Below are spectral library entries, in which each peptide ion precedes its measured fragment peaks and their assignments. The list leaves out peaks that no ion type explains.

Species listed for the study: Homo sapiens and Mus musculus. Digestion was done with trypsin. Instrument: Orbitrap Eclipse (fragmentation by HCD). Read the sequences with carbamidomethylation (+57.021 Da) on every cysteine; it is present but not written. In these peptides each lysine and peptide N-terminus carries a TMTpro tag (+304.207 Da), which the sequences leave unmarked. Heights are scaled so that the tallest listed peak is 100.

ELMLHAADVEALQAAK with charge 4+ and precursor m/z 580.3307
305.21 13 tag ion
395.17 6 internal-HAAD
451.32 48 y1
464.77 35 b5++
500.28 30 b6++
522.36 31 y2
535.80 18 b7++
547.34 15 b2
593.32 100 b8++
593.39 26 y3
642.85 24 b9++
678.38 19 b3
704.43 5 y4-NH3
707.37 45 b10++
742.89 24 b11++
791.47 42 b4
928.53 5 b5
Reliability: 0.95

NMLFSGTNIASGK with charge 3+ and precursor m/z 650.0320
120.08 32 immonium F
145.06 4 internal-SG
159.08 4 internal-GT
216.10 7 internal-TN
235.11 4 internal-FS
305.21 11 tag ion
419.26 40 b1
451.32 18 y1
508.34 39 y2
522.30 13 a2
550.30 82 b2
595.37 53 y3
635.39 15 a3
648.40 4 y4-H2O
663.38 100 b3
666.41 53 y4
779.50 4 y5
782.46 10 a4
810.45 44 b4
879.47 4 b5-H2O
897.48 15 b5
936.49 4 b6-H2O
954.50 9 b6
1037.54 9 b7-H2O
1055.55 7 b7
1169.60 11 b8
Reliability: 0.99

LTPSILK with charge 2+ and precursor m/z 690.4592
280.17 8 internal-PSI-H2O
298.18 11 internal-PSI
305.21 60 tag ion
390.30 49 a1
418.30 100 b1
451.32 66 y1
491.35 16 a2
501.34 7 b2-H2O
519.35 74 b2
564.40 48 y2
677.49 16 y3
685.42 8 b4-H2O
703.43 27 b4
764.52 11 y4
788.52 14 a5
798.50 7 b5-H2O
816.51 23 b5
861.57 86 y5
929.60 18 b6
962.62 28 y6
Reliability: 0.90
Other possibilities: LTPSLLK (0.05)

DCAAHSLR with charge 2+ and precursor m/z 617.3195
158.09 8 y1-NH3
175.12 42 y1
375.24 8 y3
420.24 19 b1
430.21 16 b5++
464.72 14 b6-H2O++
473.72 10 b6++
495.27 17 y4-NH3
512.29 11 y4
583.33 8 y5
651.31 18 b3
654.37 12 y6
694.35 7 a4
722.35 49 b4
797.37 8 y7-NH3
814.40 100 y7
859.40 8 b5
Reliability: 0.99